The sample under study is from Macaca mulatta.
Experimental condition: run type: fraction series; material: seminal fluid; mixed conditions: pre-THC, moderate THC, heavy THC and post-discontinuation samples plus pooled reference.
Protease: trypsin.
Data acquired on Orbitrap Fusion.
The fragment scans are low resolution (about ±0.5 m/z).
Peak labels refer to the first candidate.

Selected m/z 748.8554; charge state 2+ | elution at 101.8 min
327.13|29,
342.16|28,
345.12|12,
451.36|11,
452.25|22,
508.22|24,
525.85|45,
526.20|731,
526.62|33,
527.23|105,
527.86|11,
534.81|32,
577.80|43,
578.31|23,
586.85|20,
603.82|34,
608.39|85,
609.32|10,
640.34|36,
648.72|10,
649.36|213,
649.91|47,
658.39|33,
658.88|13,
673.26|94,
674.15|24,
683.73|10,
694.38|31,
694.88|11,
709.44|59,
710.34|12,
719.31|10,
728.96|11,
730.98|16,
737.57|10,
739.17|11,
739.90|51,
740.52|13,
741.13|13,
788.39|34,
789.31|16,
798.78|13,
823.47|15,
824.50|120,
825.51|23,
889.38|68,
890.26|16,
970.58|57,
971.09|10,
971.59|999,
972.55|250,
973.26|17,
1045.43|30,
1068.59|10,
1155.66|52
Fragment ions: y2 +C(+57.02)Y (342.16); y4 +PS (526.20); y5 +F (673.26); y6 +D (788.39); y7 +T (889.38); y9 +GV (1045.43); b1 +(+304.21)-F (452.25); b3 +GV (608.39); b4 +T (709.44); b5 +D (824.50); b6 +F (971.59); b7 +P (1068.59); b8 +S (1155.66); y4-H2O (508.22); prec-H2O++ (739.90); b3 iso1 (609.32); y5 iso1 (674.15); b4 iso1 (710.34); y6 iso1 (789.31); b5 iso1 (825.51); y7 iso1 (890.26); b6 iso1 (972.55)
Possible sequences:
* (+304.21)-FGVTDFPSC(+57.02)Y 99%
Elemental formula: C63[13C]7H98N12[15N]2O20S
Backbone bonds with an ion: 7 of 9
Peptide ends: one end was not made by the enzyme
Order taken from the database: G2-V3, C9-Y10